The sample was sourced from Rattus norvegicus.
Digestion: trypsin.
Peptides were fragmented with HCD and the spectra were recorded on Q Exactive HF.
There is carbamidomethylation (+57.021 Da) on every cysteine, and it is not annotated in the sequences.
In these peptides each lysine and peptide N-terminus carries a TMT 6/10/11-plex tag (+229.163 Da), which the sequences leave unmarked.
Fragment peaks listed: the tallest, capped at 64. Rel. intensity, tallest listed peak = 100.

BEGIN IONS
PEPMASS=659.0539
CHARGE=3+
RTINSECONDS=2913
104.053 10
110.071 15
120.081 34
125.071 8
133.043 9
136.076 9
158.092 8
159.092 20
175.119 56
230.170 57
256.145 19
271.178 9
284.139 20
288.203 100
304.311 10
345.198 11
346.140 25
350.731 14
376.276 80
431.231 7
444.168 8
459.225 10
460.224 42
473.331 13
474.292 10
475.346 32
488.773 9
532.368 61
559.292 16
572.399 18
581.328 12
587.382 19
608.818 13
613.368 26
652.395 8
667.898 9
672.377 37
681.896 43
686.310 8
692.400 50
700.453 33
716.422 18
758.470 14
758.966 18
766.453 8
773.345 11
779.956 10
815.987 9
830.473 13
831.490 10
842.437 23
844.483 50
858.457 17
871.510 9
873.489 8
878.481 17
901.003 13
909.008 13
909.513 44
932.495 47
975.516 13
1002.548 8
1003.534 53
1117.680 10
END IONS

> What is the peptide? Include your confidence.
DDVLWFKPVELR
Reliability: 0.99

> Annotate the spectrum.
y1 175.119 | y2 288.203 | y5 613.368 | y8^2 652.395 | y10^2 758.470 | y11^2 815.987 | b1 345.198 | b2 460.224 | b3 559.292 | b4 672.377 | b5 858.457 | b7^2 681.896 | b9^2 779.956 | b10^2 844.483 | y1-NH3 158.092 | y2-NH3 271.178 | Imm-F 120.081 | Imm-W 159.092 | cleaved tag 230.170 | y10^2 isotope 758.966

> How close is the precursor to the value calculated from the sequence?
We calculate m/z 659.0521, so the error is +2.8 ppm.

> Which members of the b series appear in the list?
b1, b2, b3, b4, b5, b7, b9 and b10.

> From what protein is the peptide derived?
Pre-rRNA-processing protein TSR1 homolog (Tsr1, D3ZEM8), residues 729 to 740.